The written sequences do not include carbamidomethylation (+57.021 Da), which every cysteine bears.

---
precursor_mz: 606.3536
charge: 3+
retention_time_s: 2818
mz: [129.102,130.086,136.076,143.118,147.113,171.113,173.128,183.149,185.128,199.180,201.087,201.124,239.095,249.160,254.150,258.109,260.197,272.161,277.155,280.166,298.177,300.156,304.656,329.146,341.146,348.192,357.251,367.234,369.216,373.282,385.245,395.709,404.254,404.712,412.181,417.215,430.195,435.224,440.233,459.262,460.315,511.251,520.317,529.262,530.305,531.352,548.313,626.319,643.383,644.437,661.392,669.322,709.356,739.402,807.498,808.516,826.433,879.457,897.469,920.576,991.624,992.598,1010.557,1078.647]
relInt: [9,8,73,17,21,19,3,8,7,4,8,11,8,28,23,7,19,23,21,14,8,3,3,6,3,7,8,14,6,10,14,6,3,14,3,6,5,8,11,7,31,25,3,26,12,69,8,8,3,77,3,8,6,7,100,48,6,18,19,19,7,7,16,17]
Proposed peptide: VAEQTPLSALYLASLIK (99%)
Modifications: none; Precursor mass error: +2.4 ppm; Intensity explained: 79%; Cleavages seen: 14 of 16; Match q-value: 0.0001; Precursor neutral mass: 1816.039 Da; Order taken from the database: V1-A2, Q4-T5
Peak identities: 129.102 = y1-H2O, 130.086 = y1-NH3, 136.076 = immonium Y, 143.118 = a2, 147.113 = y1, 171.113 = b2, 173.128 = LS-CO internal, 185.128 = AL internal, 201.087 = AE internal, 201.124 = LS internal, 249.160 = LY-CO internal, 258.109 = EQ internal, 260.197 = y2, 272.161 = a3, 277.155 = LY internal, 280.166 = PLS-H2O internal, 298.177 = PLS internal, 300.156 = b3, 329.146 = AEQ internal, 348.192 = ALY internal, 369.216 = PLSA internal, 373.282 = y3, 385.245 = LSAL internal, 404.254 = y7^2+, 430.195 = AEQT internal, 435.224 = SALY internal, 460.315 = y4, 511.251 = b5-H2O, 529.262 = b5, 531.352 = y5, 626.319 = b6, 644.437 = y6, 739.402 = b7, 807.498 = y7, 826.433 = b8, 879.457 = b9-H2O, 897.469 = b9, 920.576 = y8, 991.624 = y9, 1010.557 = b10, 1078.647 = y10

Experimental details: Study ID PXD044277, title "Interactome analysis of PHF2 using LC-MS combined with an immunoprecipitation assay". Biological source: Homo sapiens. Experimental condition: strain: HepG2; material: cells; genotype: overexpression of Flag/SBP-tagged PHF2; extract: streptavidin affinity pull-down; treatment: bait: Flag/SBP-PHF2. Proteins were cut into peptides with trypsin. Mass spectrometer: Q Exactive. Fragmentation method: HCD.